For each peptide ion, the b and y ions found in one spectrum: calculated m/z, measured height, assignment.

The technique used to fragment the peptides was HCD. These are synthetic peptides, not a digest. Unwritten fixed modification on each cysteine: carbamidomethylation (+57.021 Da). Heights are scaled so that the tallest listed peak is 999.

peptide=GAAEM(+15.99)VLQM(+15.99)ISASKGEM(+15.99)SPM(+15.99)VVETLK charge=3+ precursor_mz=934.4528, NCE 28
147.113:296 (y1)
200.103:333 (b3)
329.146:313 (b4)
476.181:388 (b5)
575.249:339 (b6)
688.333:535 (b7)
740.873:363 (y13++)
863.424:759 (y16++)
932.512:387 (y8)
993.483:675 (y18++)
1019.544:311 (y9)
1057.513:730 (y19++)
1114.055:999 (y20++)
1163.589:664 (y21++)
1166.580:300 (y10)

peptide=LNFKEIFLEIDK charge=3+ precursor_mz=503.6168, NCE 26
147.113:84 (y1)
228.134:177 (b2)
262.140:83 (y2)
309.179:63 (y5++)
375.224:199 (y3)
503.292:999 (b8++)
503.298:999 (b4)
567.813:150 (b9++)
567.824:150 (y9++)
617.350:603 (y5)
632.340:187 (b5)
641.358:227 (y10++)
698.380:698 (y11++)
745.424:290 (b6)
764.419:364 (y6)
892.493:211 (b7)
1006.546:98 (y8)

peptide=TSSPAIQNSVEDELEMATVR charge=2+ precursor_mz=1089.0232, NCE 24
175.119:127 (y1)
375.235:116 (y3)
444.209:114 (b5)
446.272:95 (y4)
557.293:165 (b6)
577.313:72 (y5)
685.352:86 (b7)
706.355:92 (y6)
867.422:75 (y15++)
948.482:85 (y8)
951.467:999 (y17++)
985.495:49 (b10)
994.983:382 (y18++)
1063.509:147 (y9)
1192.551:189 (y10)
1291.620:163 (y11)
1378.652:268 (y12)
1492.695:316 (y13)
1620.753:311 (y14)
1733.837:99 (y15)